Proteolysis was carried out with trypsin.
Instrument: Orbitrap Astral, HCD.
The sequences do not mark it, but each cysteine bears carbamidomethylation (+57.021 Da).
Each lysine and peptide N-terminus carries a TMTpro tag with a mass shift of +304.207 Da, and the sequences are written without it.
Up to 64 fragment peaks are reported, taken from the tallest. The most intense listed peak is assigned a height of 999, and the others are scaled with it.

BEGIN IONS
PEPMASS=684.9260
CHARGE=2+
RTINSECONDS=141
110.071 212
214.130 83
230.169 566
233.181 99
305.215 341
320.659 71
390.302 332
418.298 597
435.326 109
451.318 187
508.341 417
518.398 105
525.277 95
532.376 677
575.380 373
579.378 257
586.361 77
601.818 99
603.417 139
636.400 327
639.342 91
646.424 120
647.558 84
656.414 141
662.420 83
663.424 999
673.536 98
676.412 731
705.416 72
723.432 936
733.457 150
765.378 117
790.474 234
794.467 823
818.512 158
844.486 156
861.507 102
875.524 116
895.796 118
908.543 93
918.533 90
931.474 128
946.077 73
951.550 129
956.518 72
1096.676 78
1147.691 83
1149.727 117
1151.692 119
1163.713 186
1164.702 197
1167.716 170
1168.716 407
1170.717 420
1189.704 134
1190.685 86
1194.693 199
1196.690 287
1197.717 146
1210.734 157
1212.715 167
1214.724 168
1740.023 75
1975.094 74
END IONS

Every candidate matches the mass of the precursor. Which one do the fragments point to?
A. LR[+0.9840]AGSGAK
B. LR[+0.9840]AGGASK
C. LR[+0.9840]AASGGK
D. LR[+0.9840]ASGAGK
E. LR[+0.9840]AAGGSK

Best fit: D
Matched b and y ions by option: 10 for A, 8 for B, 10 for C, 14 for D and 8 for E.

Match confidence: 90%
Peak labels: 451.32: y_1, 508.34: y_2, 579.38: y_3, 636.40: y_4, 723.43: y_5, 794.47: y_6, 951.55: y_7, 418.30: b_1, 575.38: b_2, 646.42: b_3, 733.46: b_4, 790.47: b_5, 861.51: b_6, 918.53: b_7, 705.42: y_5-H2O, 844.49: b_6-NH3, 390.30: a_1, 676.41: precursor-NH3++, 305.22: tag ion